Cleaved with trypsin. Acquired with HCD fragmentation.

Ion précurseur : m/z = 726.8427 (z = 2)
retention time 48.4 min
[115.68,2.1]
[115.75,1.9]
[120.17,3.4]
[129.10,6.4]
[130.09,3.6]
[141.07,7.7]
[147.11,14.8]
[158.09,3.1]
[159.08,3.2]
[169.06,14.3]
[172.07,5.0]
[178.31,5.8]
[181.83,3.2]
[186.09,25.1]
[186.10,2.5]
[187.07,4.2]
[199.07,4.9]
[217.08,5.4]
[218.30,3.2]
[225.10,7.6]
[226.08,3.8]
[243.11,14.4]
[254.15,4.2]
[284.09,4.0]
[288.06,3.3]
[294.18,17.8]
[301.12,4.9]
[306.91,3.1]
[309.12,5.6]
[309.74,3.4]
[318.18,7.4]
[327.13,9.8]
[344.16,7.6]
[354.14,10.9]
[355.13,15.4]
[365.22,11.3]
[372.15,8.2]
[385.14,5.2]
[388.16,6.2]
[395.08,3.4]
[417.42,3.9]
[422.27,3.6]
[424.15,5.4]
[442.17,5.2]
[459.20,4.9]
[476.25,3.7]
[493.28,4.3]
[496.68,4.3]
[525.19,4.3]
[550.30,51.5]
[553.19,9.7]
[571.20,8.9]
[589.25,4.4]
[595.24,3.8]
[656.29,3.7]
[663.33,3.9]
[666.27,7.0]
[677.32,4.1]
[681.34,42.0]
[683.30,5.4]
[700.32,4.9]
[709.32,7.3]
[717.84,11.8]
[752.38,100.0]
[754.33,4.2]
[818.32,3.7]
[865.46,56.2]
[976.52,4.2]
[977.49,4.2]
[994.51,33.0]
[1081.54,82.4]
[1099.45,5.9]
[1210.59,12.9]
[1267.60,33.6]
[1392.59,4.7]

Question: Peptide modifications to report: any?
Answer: No, none.

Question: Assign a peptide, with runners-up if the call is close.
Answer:
#1 ANGESEIAMGQAFK (near certain, 99%)

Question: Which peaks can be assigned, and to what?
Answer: [(129.10, "y1-H2O"), (130.09, "y1-NH3"), (147.11, "y1"), (158.09, "a2"), (159.08, "internal GE-CO"), (169.06, "b2-NH3"), (172.07, "internal NG"), (186.09, "b2"), (187.07, "internal GE"), (199.07, "internal ES-H2O"), (217.08, "internal ES"), (225.10, "b3-H2O"), (226.08, "b3-NH3"), (243.11, "b3"), (294.18, "y2"), (301.12, "internal NGE"), (344.16, "a4"), (354.14, "b4-H2O"), (355.13, "b4-NH3"), (365.22, "y3"), (372.15, "b4"), (476.25, "y4-NH3"), (493.28, "y4"), (550.30, "y5"), (571.20, "b6-NH3"), (681.34, "y6"), (683.30, "b7-H2O"), (717.84, "precursor-H2O(2+)"), (752.38, "y7"), (754.33, "b8-H2O"), (865.46, "y8"), (994.51, "y9"), (1081.54, "y10"), (1210.59, "y11"), (1267.60, "y12")]

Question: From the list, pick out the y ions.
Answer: y1, y2, y3, y4, y5, y6, y7, y8, y9, y10, y11 and y12.

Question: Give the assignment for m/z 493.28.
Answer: The m/z 493.28 peak is y4, meaning the last 4 residues (QAFK), charge 1+.